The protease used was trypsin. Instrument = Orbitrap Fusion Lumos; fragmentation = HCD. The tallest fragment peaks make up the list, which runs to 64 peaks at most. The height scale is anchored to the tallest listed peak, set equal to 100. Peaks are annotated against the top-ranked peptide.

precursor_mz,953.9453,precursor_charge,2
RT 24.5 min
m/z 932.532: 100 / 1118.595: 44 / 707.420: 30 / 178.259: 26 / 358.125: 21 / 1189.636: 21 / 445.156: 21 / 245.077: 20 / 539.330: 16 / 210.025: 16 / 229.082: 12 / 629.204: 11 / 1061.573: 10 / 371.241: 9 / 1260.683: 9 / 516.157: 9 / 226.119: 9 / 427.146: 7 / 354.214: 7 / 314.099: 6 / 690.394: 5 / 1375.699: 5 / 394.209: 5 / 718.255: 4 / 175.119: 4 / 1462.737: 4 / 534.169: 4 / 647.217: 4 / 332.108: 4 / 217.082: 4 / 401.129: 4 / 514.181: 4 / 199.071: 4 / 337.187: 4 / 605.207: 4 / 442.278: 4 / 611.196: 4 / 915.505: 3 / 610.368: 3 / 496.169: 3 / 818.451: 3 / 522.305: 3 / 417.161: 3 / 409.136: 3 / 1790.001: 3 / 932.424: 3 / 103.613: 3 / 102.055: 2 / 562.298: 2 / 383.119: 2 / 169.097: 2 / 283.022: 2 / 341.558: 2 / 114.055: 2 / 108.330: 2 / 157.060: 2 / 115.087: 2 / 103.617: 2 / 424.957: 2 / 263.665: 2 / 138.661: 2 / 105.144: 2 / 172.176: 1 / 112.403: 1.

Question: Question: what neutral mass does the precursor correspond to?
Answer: Subtract 1.00728 from the m/z and multiply the result by 2: 1905.876 Da.

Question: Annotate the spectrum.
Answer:
  932.532 y9
  1118.595 y11
  707.420 y7
  358.125 b3
  1189.636 y12
  445.156 b4
  245.077 int(DE)
  539.330 y5
  229.082 b2
  629.204 b6-H2O
  1061.573 y10
  371.241 y3
  1260.683 y13
  226.119 int(PQ)
  427.146 b4-H2O
  354.214 y3-NH3
  314.099 int(DES-H2O)
  690.394 y7-NH3
  1375.699 y14
  394.209 int(PQPA)
  718.255 b7
  175.119 y1
  1462.737 y15
  647.217 b6
  332.108 int(DES)
  217.082 int(ES)
  514.181 b5-H2O
  199.071 int(ES-H2O)
  337.187 int(PAPA)
  442.278 y4
  915.505 y9-NH3
  610.368 y6
  818.451 y8-NH3
  522.305 y5-NH3
  417.161 a4
  102.055 imm E
  562.298 int(PQPAPA)
  169.097 int(PA)
  114.055 b1

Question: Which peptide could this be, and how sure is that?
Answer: [+42.0106]-ADESSDAAGEPQPAPAPVR, probability 99%

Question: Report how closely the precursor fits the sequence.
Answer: We calculate m/z 953.9425, so the error is +2.9 ppm.